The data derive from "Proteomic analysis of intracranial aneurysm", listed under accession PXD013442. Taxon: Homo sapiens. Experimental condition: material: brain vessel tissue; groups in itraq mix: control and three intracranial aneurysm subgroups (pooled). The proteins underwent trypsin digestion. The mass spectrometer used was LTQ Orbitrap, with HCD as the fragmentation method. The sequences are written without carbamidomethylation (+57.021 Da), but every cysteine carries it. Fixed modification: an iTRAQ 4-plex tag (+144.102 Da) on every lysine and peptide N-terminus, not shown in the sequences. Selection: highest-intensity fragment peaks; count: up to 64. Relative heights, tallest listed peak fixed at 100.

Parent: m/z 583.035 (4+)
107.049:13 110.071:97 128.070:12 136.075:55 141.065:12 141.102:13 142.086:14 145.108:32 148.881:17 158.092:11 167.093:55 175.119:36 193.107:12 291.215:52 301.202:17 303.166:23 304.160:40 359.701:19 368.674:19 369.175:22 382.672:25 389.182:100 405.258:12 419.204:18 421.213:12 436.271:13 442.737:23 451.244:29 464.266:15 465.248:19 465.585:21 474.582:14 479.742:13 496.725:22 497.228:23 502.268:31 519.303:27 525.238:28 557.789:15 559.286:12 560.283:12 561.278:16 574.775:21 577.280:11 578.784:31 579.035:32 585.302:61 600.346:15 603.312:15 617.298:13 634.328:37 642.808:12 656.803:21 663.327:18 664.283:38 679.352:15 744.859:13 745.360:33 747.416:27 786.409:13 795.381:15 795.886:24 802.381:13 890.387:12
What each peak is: y1 (175.119) | y2 (304.160) | y6 (664.283) | y8 (890.387) | y10++ (663.327) | y11++ (744.859) | y12++ (795.381) | b2 (389.182) | b3 (502.268) | b4 (603.312) | b6++ (421.213) | y1-NH3 (158.092) | b4-H2O (585.302) | precursor-NH3++++ (578.784) | imm H (110.071) | imm Y (136.075) | whole tag (145.108) | precursor-NH3++++ M+1 (579.035) | y12++ M+1 (795.886)
Sequence: EDITHTYKYPEGSSEER
Reliability: 99%
Also possible: none found
Formula: C95[13C]6H153N25[15N]2O36
Share of listed intensity explained: 43%
Cleavages seen: 10 of 16
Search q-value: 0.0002
Neutral mass: 2328.111 Da